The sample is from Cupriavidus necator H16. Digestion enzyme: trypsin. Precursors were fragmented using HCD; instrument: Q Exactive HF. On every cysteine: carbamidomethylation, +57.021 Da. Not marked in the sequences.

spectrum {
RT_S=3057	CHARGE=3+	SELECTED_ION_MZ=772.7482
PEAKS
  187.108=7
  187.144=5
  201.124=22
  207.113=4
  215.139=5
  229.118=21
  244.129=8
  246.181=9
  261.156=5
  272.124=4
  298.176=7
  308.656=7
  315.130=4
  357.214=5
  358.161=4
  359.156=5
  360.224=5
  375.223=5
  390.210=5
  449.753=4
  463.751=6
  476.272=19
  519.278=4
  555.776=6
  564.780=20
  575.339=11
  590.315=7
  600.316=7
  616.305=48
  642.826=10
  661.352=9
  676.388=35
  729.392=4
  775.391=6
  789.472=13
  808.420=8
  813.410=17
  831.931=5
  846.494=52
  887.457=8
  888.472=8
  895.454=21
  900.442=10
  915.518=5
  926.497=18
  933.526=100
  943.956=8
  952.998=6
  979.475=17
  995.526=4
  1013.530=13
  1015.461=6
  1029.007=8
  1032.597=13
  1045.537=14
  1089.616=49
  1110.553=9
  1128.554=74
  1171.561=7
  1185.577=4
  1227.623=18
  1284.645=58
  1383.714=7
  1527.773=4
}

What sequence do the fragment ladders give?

Converting the precursor at m/z 772.7482 (3+) to neutral mass gives 2315.223 Da.

y ions, from the C-terminus, starting at water plus a proton (19.018):
y2 246.181: +227.163 = maybe K + V; order not shown
y3 375.223: +129.042 = E
y4 476.272: +101.049 = T
y5 575.339: +99.067 = V
y6 676.388: +101.049 = T
y7 789.472: +113.084 = L/I
y8 846.494: +57.022 = G
y9 933.526: +87.032 = S
y10 1032.597: +99.071 = V
y11 1089.616: +57.019 = G
Going from the last y ion to the whole peptide (MH+): 1226.61 = a gap, not read here

Starting from a proton (1.007), the b series reads from the N-terminus:
b2 229.118: +228.111 = maybe D + L/I, or E + V, or M + P; order not shown
b3 358.161: +129.043 = E
b ion 813.410: +455.249 = a gap, not read here
b ion 926.497: +113.087 = L/I
b ion 1013.530: +87.033 = S
b ion 1128.554: +115.024 = D
b ion 1227.623: +99.069 = V
b ion 1284.645: +57.022 = G
b ion 1383.714: +99.069 = V
b ion 1527.773: +144.059 = maybe G + S; order not shown

Combined: <228.111>E<455.249>LSDVGVSGLTVTE<227.163>. These steps give only the mass of each gap. L = Leu or Ile.

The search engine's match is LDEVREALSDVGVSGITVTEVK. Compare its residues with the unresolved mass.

228.111: LD, 228.111 by calculation
455.249: VREA, 455.249 by calculation
227.163: VK, 227.163 by calculation
Its calculated mass is 2315.222 Da, and the precursor gives 2315.223.

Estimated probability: 0.99
Peak identities:
int. VS	187.108
a2	201.124
b2	229.118
int. GVS	244.129
y2	246.181
int. DVG	272.124
y3-H2O	357.214
b3	358.161
int. SDVG	359.156
y3	375.223
b8²⁺	463.751
y4	476.272
b10-H2O²⁺	555.776
b10²⁺	564.780
y5	575.339
b12²⁺	642.826
y6	676.388
y7	789.472
b7	813.410
y8	846.494
y9-H2O	915.518
b8	926.497
y9	933.526
b9-H2O	995.526
b9	1013.530
y10	1032.597
y11	1089.616
b10-H2O	1110.553
b10	1128.554
b11	1227.623
b12	1284.645
b13	1383.714
b15	1527.773
Likely interfering peptide: ITTINAAAGTGSFNVSFAAGDVTK (3+), giving b2 215.139, y5 519.278, y6 590.315, y7 661.352, y8 808.420, y9 895.454